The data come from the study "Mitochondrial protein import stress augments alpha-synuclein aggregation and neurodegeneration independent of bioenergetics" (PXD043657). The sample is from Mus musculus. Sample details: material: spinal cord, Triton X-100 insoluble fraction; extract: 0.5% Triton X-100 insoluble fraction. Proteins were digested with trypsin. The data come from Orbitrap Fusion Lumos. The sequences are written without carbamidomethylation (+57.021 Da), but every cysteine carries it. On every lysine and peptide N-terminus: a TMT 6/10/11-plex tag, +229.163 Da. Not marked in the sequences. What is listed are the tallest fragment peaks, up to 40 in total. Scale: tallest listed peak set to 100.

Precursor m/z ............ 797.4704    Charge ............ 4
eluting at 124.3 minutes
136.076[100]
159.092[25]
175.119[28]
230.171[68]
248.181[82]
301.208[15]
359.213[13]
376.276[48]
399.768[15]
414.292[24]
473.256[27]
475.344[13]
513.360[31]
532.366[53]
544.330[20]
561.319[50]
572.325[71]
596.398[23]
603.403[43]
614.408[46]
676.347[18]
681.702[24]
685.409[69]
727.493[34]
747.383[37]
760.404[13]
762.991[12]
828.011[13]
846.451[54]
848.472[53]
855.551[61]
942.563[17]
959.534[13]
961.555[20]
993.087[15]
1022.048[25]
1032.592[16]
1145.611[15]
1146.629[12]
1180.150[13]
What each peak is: 136.076: imm Y; 230.171: intact tag; 301.208: b(1); 376.276: y(1); 414.292: b(2); 475.344: y(2); 513.360: b(3); 532.366: y(3); 596.398: b(4)-H2O; 603.403: y(4); 614.408: b(4); 727.493: b(5); 762.991: y(12)++; 855.551: b(7)
Proposed sequence: AIVTLAGYNATTQEILRPSELLAGVK - 90%
Modified residues: only the fixed ones; Calculated mass: 3185.8429 Da; Mass error: +3.0 ppm; Intensity explained: 43%; Cleavages seen: 11 of 25; Protein match: Nck-associated protein 1-like (Nckap1l, Q8K1X4); Taxon: Mus musculus; Measured neutral mass: 3185.852 Da